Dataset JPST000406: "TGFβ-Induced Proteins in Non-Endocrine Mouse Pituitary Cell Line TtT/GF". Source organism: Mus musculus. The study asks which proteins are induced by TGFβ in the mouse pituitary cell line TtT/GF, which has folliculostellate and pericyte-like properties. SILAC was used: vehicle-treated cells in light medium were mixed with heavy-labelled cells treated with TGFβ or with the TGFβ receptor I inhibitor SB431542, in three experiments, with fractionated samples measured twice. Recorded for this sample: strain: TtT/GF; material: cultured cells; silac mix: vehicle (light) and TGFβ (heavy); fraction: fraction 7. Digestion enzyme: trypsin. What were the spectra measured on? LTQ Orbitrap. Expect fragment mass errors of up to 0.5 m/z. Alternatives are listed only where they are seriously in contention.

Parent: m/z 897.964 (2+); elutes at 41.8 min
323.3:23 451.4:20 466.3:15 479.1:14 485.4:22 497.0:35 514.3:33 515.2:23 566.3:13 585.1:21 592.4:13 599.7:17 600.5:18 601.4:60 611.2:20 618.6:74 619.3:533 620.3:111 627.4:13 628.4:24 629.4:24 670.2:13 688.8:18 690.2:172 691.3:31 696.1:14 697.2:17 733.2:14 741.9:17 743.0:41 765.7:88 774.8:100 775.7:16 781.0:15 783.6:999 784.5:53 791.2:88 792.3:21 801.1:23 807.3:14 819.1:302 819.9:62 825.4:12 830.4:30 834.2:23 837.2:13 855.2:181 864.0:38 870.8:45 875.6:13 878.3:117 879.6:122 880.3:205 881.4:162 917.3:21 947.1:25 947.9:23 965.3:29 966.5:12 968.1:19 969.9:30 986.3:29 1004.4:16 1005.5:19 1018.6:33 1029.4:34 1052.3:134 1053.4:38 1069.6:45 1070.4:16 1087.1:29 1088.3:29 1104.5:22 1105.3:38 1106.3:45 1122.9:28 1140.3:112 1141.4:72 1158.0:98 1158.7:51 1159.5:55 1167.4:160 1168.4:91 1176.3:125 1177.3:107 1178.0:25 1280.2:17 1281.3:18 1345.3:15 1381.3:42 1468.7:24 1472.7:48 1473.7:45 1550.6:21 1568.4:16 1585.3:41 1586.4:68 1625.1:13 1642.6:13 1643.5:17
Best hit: SAAPSTLDSSSTAPAQLGK[Label:13C(6)] (very high, 99%)
Calculated monoisotopic mass: 1793.9103 Da
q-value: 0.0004
Protein's organism: Mus musculus
Observed mass: 1793.913 Da
Interpreted peaks: 619.3 (y6), 690.2 (y7), 791.2 (y8), 878.3 (y9), 965.3 (y10), 1052.3 (y11), 1167.4 (y12), 783.6 (y16++), 819.1 (y17++), 743.0 (b8), 917.3 (b10), 1105.3 (b12), 1176.3 (b13), 1642.6 (b18), 497.0 (b6-H2O), 986.3 (b11-H2O), 1088.3 (b12-NH3), 620.3 (y6 iso1), 792.3 (y8 iso1), 966.5 (y10 iso1), 1053.4 (y11 iso1), 1168.4 (y12 iso1), 1177.3 (b13 iso1)